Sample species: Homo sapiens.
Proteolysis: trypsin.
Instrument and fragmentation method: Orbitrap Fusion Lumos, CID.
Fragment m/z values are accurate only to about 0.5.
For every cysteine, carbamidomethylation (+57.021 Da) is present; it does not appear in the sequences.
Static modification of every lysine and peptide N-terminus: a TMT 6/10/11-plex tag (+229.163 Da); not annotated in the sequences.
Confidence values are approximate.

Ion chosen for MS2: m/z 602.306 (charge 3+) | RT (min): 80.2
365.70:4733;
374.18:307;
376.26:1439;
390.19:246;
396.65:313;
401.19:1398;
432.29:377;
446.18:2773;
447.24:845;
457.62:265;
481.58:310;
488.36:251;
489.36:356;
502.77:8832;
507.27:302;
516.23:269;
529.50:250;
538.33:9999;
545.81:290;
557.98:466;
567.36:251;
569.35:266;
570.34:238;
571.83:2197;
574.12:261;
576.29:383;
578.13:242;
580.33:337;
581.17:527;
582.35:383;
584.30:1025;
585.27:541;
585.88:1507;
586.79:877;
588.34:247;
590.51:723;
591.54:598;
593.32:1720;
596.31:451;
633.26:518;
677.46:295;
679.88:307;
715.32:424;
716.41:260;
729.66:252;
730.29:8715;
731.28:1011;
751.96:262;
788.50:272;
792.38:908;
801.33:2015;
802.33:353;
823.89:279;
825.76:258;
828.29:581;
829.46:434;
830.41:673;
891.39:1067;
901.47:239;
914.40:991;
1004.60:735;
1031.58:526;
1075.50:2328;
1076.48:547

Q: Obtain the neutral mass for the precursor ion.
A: With 1.00728 as the proton mass, (m/z − 1.00728) × 3 = 1803.896 Da.

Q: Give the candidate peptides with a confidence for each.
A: DGFQDVLAPGEGSAGR
Estimated probability: 99%

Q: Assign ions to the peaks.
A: {"y4": 390.19, "y6": 576.29, "y7": 633.26, "y8": 730.29, "y8^2": 365.70, "y9": 801.33, "y9^2": 401.19, "y10": 914.40, "y11^2": 507.27, "b5": 792.38, "b6": 891.39, "b6^2": 446.18, "b7": 1004.60, "b7^2": 502.77, "b8": 1075.50, "b8^2": 538.33, "a2": 374.18, "y8 iso1": 731.28, "y9 iso1": 802.33, "b8 iso1": 1076.48}

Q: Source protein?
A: Patatin-like phospholipase domain-containing protein 6 (PNPLA6, Q8IY17), residues 30 to 45.

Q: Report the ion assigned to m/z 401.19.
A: m/z 401.19 is identified as y9^2, representing the last 9 residues (APGEGSAGR), charge 2+.

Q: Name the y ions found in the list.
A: y4, y6, y7, y8, y9, y10 and y11.